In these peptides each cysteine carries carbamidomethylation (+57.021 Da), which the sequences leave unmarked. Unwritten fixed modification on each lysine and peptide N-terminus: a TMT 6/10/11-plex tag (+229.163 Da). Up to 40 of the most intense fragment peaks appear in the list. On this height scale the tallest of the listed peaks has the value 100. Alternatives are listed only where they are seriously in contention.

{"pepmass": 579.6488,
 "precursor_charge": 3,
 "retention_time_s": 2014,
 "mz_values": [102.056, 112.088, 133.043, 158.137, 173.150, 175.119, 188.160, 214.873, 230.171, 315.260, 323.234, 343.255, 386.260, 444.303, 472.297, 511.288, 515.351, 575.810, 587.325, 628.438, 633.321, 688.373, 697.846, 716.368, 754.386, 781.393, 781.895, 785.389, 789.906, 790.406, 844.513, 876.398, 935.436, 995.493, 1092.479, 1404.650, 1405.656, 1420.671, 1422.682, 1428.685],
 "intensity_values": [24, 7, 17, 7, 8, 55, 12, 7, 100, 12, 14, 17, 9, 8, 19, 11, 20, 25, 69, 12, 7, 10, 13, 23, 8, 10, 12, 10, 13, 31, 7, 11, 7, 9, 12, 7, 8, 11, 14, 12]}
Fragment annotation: 175.119 = y1 +R, 323.234 = y3(2+) +LK, 511.288 = y6(2+) +CSE, 575.810 = y7(2+) +E, 633.321 = y8(2+) +D, 697.846 = y9(2+) +E, 343.255 = b1 +L, 472.297 = b2 +E, 587.325 = b3 +D, 716.368 = b4 +E, 876.398 = b5 +C, 1092.479 = b7 +SE, 515.351 = y2-NH3, 628.438 = y3-NH3, 844.513 = y5-NH3, 315.260 = a1, 444.303 = a2, 688.373 = a4, 102.056 = immonium E, 112.088 = immonium R-NH3, 133.043 = immonium C(cam), 230.171 = tag ion
ID: LEDECSELKR
Probability: 99%
Molecular formula: C67[13C]8H127N17[15N]2O25S
Theoretical neutral mass: 1735.9180 Da
Precursor mass error: +3.8 ppm
Intensity explained: 72%
Protein match: Myosin-7 (Myh7, Q91Z83)
Residues: 943-952
Protein's organism: Mus musculus
Measured neutral mass: 1735.925 Da

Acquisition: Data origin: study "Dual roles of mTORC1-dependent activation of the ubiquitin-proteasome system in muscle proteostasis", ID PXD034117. Sample source (organism): Mus musculus. Sample conditions: material: skeletal muscle. Enzyme used for proteolysis: trypsin. Recorded on Q Exactive HF.